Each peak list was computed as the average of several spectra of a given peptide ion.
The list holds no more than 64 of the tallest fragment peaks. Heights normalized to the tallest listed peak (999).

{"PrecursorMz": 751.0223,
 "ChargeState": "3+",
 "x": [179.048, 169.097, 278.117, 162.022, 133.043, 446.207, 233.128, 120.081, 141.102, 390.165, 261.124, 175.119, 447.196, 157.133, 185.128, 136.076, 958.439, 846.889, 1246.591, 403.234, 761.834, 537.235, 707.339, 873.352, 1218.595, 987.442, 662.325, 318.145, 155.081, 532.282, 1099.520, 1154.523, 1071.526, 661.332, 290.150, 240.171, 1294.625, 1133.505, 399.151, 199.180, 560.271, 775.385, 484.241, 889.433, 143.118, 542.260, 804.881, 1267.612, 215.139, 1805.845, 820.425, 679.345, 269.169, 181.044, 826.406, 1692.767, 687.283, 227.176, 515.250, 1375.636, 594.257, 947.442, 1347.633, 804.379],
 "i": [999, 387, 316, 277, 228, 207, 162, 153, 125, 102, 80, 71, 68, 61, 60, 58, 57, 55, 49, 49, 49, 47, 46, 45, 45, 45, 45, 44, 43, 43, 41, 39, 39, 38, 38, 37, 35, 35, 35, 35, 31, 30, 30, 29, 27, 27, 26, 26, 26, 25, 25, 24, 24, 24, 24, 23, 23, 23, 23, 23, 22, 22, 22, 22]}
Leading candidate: LGPYEFIC(+57.02)TGRPDEGIPAVC(+57.02) 0.90
PTMs: carbamidomethylation on C8 and carbamidomethylation on C20
Bonds covered: 8 of 19
Residues the ladder does not order: L1-E5, C8-R11, P12-G15, P17-A18
Marked peaks:
179.048	y(1)
278.117	y(2)
446.207	y(4)
560.271	b(5)
707.339	b(6)
820.425	b(7)
1294.625	b(11)
1692.767	b(15)
846.889	b(15)++
1805.845	b(16)
542.260	b(5)-H2O
143.118	a(2)
240.171	a(3)
532.282	a(5)
679.345	a(6)
141.102	internal PA-CO
155.081	internal GP
169.097	internal PA
233.128	internal PY-CO
261.124	internal PY
318.145	internal GPY
390.165	internal PYE
399.151	internal PDEG
537.235	internal PYEF
120.081	F immonium
133.043	C(cam) immonium
136.076	Y immonium

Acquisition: Sample source (organism): Escherichia coli. How were the ions fragmented? By HCD.